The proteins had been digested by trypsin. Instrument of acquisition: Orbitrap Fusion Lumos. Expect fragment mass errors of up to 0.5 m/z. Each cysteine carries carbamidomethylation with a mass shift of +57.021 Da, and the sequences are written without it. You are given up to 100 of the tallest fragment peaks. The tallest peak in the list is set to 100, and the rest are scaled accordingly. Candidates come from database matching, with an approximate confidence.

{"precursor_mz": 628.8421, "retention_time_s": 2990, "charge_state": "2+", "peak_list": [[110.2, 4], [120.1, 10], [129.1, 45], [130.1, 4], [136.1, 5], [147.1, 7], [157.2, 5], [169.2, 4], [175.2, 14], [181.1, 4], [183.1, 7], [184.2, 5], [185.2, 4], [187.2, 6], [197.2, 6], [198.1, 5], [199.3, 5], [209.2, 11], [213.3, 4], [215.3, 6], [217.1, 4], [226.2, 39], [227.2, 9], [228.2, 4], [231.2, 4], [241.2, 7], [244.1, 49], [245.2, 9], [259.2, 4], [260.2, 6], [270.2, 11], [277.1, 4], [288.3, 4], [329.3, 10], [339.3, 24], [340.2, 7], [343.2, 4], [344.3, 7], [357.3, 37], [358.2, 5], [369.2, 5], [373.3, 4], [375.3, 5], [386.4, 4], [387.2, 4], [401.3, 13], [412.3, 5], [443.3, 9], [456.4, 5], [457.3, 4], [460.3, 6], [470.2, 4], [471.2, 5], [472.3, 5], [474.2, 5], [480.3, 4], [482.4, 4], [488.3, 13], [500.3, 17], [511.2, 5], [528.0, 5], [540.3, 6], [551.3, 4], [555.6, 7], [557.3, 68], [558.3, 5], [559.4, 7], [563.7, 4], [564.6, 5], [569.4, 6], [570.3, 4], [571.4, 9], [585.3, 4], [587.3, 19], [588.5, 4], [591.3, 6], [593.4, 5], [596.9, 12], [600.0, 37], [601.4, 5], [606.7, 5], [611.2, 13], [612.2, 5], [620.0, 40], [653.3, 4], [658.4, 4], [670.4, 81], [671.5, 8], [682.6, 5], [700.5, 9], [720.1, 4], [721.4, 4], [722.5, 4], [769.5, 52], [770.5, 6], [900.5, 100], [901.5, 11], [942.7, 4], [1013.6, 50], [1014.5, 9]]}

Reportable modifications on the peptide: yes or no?
Modifications to report: none.

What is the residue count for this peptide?
12 residues long.

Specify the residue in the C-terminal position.
Arginine, i.e. R.

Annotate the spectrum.
mz,ion
157.2,y1-H2O
175.2,y1
226.2,b2-H2O
244.1,b2
329.3,a3
339.3,b3-H2O
357.3,b3
358.2,b3 isotope
369.2,y3-NH3
386.4,y3
443.3,y4
460.3,a4
470.2,b4-H2O
471.2,b4-NH3
488.3,b4
500.3,y5
540.3,y6-NH3
557.3,y6
558.3,y6 isotope
559.4,a5
569.4,b5-H2O
571.4,y11++
587.3,b5
588.5,b5 isotope
620.0,precursor-H2O++
670.4,y7
671.5,y7 isotope
700.5,b6
769.5,y8
770.5,y8 isotope
900.5,y9
901.5,y9 isotope
1013.6,y10
1014.5,y10 isotope

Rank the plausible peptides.
DKIMVLGGGPNR, probability 99%